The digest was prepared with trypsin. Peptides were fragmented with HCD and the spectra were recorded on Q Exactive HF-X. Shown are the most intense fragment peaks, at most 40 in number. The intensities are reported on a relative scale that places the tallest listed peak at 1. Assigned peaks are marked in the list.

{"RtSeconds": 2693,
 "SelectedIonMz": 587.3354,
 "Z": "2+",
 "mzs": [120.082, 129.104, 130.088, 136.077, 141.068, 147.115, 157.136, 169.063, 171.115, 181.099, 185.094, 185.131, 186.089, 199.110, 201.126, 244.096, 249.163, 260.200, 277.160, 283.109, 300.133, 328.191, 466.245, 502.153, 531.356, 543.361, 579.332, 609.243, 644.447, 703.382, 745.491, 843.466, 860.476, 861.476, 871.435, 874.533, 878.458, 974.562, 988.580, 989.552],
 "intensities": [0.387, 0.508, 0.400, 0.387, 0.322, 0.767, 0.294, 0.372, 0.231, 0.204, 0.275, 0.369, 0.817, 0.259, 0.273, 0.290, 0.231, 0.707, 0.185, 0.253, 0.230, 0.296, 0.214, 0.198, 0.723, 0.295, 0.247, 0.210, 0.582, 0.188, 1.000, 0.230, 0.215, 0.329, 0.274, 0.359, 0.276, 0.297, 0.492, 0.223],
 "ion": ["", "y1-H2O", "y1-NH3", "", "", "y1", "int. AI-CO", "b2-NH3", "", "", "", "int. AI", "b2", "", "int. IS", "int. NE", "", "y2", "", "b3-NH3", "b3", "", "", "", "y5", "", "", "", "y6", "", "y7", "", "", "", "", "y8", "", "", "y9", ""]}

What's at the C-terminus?
Lysine, symbol K.

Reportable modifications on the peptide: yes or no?
No, nothing to report.

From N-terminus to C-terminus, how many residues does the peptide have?
Residues: 11.

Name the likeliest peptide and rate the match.
ANNETISAIIK
Confidence in the match: high, 99%

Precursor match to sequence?
Against the calculated m/z of 587.3273, the error is +13.7 ppm.

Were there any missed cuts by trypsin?
None were missed.